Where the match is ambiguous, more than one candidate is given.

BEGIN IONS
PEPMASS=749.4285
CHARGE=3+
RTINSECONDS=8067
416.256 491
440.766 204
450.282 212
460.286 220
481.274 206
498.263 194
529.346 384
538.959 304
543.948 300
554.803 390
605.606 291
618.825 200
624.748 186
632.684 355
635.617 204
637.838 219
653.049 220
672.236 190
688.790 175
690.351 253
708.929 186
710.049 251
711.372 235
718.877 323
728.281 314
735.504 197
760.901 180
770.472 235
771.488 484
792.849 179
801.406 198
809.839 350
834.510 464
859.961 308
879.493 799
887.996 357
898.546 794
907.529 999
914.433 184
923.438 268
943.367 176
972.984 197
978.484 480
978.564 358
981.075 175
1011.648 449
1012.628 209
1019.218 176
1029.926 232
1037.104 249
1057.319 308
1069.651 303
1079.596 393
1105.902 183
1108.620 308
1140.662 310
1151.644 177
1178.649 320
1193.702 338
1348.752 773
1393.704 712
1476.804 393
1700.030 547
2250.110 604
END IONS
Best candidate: VVRVPADLGAEAGLQQLLGALR
How sure: 90%
Close rivals: -
Mods: none
Mass error: -12.0 ppm
Protein: Sepiapterin reductase (SPR, P35270)
Species: Homo sapiens
Peak assignments: 907.529 (b9); 898.546 (y8); 1348.752 (b14); 416.256 (y4); 1011.648 (y9); 1476.804 (b15); 529.346 (y5); 978.564 (b10); 887.996 (y18-H2O++); 1178.649 (b12); 481.274 (b10-NH3++)

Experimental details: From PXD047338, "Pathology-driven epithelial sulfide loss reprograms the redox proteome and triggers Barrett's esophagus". Source species: Homo sapiens. The sample: material: esophageal biopsy. The protease used was trypsin. Instrument | timsTOF Pro 2.